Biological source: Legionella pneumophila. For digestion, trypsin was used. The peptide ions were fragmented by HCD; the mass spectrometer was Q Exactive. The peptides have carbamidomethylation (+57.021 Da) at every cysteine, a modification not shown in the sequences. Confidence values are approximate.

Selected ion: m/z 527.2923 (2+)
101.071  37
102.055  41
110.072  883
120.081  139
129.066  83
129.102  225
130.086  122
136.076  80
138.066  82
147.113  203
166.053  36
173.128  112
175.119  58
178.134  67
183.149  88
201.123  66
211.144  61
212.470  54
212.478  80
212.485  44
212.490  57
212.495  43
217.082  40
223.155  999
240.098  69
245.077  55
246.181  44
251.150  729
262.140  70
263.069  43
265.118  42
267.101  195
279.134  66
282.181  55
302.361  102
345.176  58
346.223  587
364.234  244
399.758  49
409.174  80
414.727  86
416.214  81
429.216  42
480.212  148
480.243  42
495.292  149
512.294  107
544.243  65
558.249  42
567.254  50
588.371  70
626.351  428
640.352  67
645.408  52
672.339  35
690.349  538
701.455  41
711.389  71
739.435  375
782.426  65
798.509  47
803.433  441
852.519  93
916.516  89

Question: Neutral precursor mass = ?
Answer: It comes to 1052.570 Da, via (m/z − 1.00728) × 2.

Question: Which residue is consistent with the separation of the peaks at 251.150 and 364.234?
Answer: Observed difference: 113.084. Matching residue: leucine or isoleucine (L/I). Residue mass: 113.084.

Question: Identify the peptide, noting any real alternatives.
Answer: HIIPIAM(+15.99)DK
Match confidence: 0.99

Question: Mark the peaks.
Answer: imm H 110.07 | y1-H2O 129.10 | y1-NH3 130.09 | y1 147.11 | internal IP-CO 183.15 | internal IP 211.14 | a2 223.16 | b2 251.15 | y2 262.14 | internal M(+15.99)D 263.07 | internal PIA 282.18 | y3-CH4SO 345.18 | b3-H2O 346.22 | b3 364.23 | y3 409.17 | y4-CH4SO 416.21 | internal PIAM(+15.99) 429.22 | y4 480.21 | precursor-CH4SO++ 495.29 | internal PIAM(+15.99)D 544.24 | y6-CH4SO 626.35 | b6 645.41 | y6-H2O 672.34 | y6 690.35 | y7-CH4SO 739.44 | y7 803.43 | y8-CH4SO 852.52 | y8 916.52

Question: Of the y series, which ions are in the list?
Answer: y1, y2, y3, y4, y6, y7 and y8.

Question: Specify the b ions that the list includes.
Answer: b2, b3 and b6.

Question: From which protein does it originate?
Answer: D-alanine--D-alanine ligase (ddl, Q5ZSA7), residues 38 to 46.